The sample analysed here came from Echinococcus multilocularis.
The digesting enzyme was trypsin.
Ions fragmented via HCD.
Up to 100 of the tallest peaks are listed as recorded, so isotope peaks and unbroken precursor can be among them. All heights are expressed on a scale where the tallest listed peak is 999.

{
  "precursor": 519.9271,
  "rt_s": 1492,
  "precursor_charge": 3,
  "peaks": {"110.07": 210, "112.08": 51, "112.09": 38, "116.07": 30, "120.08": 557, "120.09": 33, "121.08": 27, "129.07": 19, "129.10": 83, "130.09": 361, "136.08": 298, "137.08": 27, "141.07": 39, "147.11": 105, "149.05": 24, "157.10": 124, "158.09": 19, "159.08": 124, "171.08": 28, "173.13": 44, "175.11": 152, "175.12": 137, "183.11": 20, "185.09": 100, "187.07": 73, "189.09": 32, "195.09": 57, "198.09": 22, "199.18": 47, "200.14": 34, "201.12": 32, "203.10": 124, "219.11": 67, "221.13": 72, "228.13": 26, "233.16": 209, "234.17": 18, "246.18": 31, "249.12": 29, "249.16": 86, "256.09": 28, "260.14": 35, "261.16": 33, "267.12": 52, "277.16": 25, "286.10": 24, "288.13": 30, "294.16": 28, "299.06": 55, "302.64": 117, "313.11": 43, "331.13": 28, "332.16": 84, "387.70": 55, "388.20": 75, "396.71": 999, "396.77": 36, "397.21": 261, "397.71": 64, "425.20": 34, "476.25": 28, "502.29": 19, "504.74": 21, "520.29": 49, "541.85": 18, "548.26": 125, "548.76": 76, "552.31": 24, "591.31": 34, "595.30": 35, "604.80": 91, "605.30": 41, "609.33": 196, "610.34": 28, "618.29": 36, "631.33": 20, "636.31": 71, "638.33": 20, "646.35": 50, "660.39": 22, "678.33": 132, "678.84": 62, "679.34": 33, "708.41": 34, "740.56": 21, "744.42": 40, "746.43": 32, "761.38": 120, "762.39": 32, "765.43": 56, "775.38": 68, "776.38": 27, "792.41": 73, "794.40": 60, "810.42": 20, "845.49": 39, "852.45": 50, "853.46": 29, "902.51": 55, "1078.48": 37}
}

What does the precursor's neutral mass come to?
The expression (m/z − 1.00728) × 3 evaluates to 1556.759 Da.

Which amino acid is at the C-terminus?
Arginine (R)

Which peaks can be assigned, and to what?
112.09 is imm. R-NH3 | 120.08 is imm. F | 121.08 is imm. F M+1 | 136.08 is imm. Y | 137.08 is imm. Y M+1 | 158.09 is y1-NH3 | 171.08 is ST-H2O internal | 173.13 is IS-CO internal | 175.11 is a2 | 175.12 is y1 | 183.11 is IS-H2O internal | 185.09 is b2-H2O | 189.09 is ST internal | 201.12 is IS internal | 203.10 is b2 | 221.13 is TF-CO internal | 233.16 is FI-CO internal | 234.17 is FI-CO internal M+1 | 249.12 is TF internal | 261.16 is FI internal | 332.16 is b3-H2O | 387.70 is y6-H2O^2 | 388.20 is y6-NH3^2 | 396.71 is y6^2 | 397.21 is y6^2 M+1 | 397.71 is y6^2 M+2 | 504.74 is y8^2 | 548.26 is y9^2 | 548.76 is y9^2 M+1 | 604.80 is y10^2 | 605.30 is y10^2 M+1 | 678.33 is y11^2 | 678.84 is y11^2 M+1 | 679.34 is y11^2 M+2 | 775.38 is y6-NH3 | 776.38 is y6-NH3 M+1 | 792.41 is y6 | 1078.48 is y9-NH3

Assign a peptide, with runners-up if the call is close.
TTFISTDPSNYRR 99%
Probable co-eluting peptide: HGVMIGAQVK [z=2] - 147.11 is y1 | 195.09 is b2 | 246.18 is y2 | 294.16 is b3 | 425.20 is b4 | 595.30 is b6 | 794.40 is b8 | 845.49 is y8 | 902.51 is y9